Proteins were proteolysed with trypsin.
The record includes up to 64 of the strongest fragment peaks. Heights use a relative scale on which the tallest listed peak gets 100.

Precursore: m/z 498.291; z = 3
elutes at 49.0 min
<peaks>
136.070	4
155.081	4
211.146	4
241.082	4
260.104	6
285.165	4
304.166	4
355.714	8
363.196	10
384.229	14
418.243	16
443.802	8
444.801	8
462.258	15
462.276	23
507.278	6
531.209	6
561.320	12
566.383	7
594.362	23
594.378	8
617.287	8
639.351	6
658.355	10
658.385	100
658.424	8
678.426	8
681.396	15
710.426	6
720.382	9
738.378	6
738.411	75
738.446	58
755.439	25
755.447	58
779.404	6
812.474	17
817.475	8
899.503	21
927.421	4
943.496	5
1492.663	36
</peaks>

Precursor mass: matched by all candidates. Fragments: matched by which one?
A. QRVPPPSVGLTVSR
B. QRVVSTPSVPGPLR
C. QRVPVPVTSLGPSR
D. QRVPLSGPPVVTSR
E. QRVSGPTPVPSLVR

D, namely QRVPLSGPPVVTSR. Count of matched b and y ions: 3 for A, 3 for B, 2 for C, 12 for D and 2 for E.

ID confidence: 0.99
Marked peaks: int. GP = 155.081, b2 = 285.165, y3 = 363.196, b3 = 384.229, b8 2+ = 418.243, y4 = 462.276, b5 = 594.378, y6 = 658.385, b6 = 681.396, a7 = 710.426, b7 = 738.411, y7 = 755.439, y8 = 812.474, b8-H2O = 817.475, y9 = 899.503